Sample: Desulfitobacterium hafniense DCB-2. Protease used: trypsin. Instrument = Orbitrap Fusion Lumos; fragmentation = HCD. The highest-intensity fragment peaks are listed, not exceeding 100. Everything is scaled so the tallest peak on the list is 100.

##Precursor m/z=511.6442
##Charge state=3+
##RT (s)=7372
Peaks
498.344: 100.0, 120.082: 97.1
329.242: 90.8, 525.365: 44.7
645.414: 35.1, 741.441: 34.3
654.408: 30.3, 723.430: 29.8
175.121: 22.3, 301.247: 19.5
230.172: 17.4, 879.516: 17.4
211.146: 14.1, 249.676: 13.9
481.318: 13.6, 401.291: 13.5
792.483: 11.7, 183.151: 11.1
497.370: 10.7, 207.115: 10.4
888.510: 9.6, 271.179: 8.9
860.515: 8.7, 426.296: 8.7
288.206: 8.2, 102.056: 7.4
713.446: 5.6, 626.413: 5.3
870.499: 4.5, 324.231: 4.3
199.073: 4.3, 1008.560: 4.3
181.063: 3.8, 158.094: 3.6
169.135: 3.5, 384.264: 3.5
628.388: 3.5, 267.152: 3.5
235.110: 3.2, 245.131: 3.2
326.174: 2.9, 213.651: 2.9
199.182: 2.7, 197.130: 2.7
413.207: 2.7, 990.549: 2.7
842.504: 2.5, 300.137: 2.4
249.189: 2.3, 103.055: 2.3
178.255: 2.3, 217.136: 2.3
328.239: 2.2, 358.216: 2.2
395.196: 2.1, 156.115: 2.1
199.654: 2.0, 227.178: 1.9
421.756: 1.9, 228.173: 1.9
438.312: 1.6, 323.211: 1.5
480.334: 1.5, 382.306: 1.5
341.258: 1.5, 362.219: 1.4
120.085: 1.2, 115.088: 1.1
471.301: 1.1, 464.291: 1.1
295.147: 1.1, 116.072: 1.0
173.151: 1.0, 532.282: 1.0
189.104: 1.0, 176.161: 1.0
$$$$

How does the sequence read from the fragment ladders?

Precursor (3+) at m/z 511.6442: neutral mass 1531.911 Da.

y series, reading in from the C-terminus, initial value water plus a proton (19.018):
y1 175.121: +156.103 = R
y2 288.206: +113.085 = L/I
y3 401.291: +113.085 = L/I
y4 498.344: +97.053 = P
y5 645.414: +147.070 = F
y6 792.483: +147.069 = F
y7 879.516: +87.033 = S
y8 1008.560: +129.044 = E
End of the y ladder to MH+: 524.36 = an unresolved gap

b series | from N-terminus | start H+ (1.007):
b1 329.242: +328.235 = V with the terminal +229.16
b2 426.296: +97.054 = P
b3 525.365: +99.069 = V
b4 654.408: +129.043 = E
b5 741.441: +87.033 = S
b6 888.510: +147.069 = F

The peptide assignment is [+229.1629]-VPVESFFPLLR, for which the calculated mass is 1531.897 Da. Caveat: nothing in these steps tells L from I.

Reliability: firm
Matched peaks: y(1) +R at 175.121, y(2) +L at 288.206, y(3) +L at 401.291, y(4) +P at 498.344, y(4)++ at 249.676, y(5) +F at 645.414, y(5)++ at 323.211, y(6) +F at 792.483, y(7) +S at 879.516, y(8) +E at 1008.560, b(1) +[+229.1629]-V at 329.242, b(2) +P at 426.296, b(3) +V at 525.365, b(4) +E at 654.408, b(5) +S at 741.441, b(6) +F at 888.510, y(1)-NH3 at 158.094, y(2)-NH3 at 271.179, y(3)-NH3 at 384.264, y(4)-H2O at 480.334, y(4)-NH3 at 481.318, y(5)-NH3 at 628.388, y(8)-H2O at 990.549, b(5)-H2O at 723.430, b(6)-H2O at 870.499, a(1) at 301.247, a(3) at 497.370, a(4) at 626.413, a(5) at 713.446, a(6) at 860.515, PV-CO internal at 169.135, PL-CO internal at 183.151, PV internal at 197.130, LL-CO internal at 199.182, SF-CO internal at 207.115, PL internal at 211.146, FP-CO internal at 217.136, LL internal at 227.178, SF internal at 235.110, FP internal at 245.131, FF-CO internal at 267.152, FF internal at 295.147, PLL internal at 324.231, PVE internal at 326.174, FPL internal at 358.216, PVES internal at 413.207, FPLL internal at 471.301, imm E at 102.056, imm F at 120.082, tag ion at 230.172